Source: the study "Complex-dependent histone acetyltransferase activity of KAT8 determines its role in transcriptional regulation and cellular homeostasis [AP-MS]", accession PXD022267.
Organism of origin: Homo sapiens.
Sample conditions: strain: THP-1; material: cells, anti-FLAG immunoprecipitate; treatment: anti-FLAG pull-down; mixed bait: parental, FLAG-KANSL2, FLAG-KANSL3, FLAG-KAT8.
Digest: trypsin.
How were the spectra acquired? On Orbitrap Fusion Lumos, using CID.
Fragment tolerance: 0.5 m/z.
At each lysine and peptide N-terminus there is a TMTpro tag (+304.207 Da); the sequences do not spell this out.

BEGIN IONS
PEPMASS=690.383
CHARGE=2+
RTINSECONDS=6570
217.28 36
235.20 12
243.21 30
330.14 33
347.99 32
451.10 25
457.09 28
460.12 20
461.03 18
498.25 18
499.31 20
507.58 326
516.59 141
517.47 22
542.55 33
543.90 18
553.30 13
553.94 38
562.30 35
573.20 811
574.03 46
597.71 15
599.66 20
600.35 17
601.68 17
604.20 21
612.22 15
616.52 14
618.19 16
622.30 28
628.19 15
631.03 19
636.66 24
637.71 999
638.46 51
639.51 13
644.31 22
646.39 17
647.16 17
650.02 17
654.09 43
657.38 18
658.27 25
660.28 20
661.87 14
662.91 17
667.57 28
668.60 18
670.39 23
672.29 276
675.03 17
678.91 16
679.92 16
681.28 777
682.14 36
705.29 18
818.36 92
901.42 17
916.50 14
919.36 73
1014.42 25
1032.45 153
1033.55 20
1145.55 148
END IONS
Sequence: EGDVLTLLES
Confidence in the match: 0.99
Mods: only the fixed ones; Monoisotopic mass: 1378.7516 Da; Cleavages seen: 4 of 9; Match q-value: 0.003; Protein match: Small ribosomal subunit protein eS28 (RPS28, P62857); Residues: 52-61; Protein's organism: Homo sapiens; Measured neutral mass: 1378.751 Da; Cleavage: one end was not made by the enzyme
Peak annotations: y3-18 330.14 | y3 347.99 | y5 562.30 | precursor-18^2+ 681.28 | b5 818.36 | b6 919.36 | b7-18 1014.42 | b7 1032.45 | b7 isotope 1033.55 | b8 1145.55